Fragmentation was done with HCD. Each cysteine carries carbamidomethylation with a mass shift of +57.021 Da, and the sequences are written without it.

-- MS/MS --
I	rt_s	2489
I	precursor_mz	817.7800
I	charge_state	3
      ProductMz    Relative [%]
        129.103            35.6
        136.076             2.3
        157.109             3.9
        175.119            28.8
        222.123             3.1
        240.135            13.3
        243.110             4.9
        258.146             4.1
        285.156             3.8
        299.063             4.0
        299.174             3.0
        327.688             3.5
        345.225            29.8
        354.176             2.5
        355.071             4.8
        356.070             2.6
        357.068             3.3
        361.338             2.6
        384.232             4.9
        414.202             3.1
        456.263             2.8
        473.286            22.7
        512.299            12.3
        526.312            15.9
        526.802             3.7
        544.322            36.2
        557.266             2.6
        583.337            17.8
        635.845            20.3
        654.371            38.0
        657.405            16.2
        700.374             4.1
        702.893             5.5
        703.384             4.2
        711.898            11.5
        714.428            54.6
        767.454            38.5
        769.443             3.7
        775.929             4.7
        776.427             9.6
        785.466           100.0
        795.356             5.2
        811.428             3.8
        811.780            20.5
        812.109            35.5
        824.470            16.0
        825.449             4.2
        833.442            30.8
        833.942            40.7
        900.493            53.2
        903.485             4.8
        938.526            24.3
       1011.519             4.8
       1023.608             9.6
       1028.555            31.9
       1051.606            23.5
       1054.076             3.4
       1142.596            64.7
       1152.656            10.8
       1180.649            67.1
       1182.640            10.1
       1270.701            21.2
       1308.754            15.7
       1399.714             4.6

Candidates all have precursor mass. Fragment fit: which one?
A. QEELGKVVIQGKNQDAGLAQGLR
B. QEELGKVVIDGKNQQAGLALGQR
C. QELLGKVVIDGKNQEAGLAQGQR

Option A: QEELGKVVIQGKNQDAGLAQGLR. Counting the matched b and y ions gives 16 for A, 8 for B and 2 for C.

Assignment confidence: 90%
Ions assigned: 157.109 [y1-18] | 175.119 [y1] | 243.110 [int. NQ] | 299.174 [int. IQG] | 345.225 [y3] | 456.263 [y4-17] | 473.286 [y4] | 544.322 [y5] | 557.266 [b5] | 635.845 [y12^2] | 657.405 [y6] | 714.428 [y7] | 775.929 [y15-18^2] | 776.427 [b14^2] | 785.466 [y8] | 811.780 [parent-18^3] | 812.109 [parent-17^3] | 825.449 [y16-18^2] | 833.942 [b15^2] | 900.493 [y9] | 1011.519 [y10-17] | 1028.555 [y10] | 1054.076 [b20^2] | 1142.596 [y11] | 1270.701 [y12]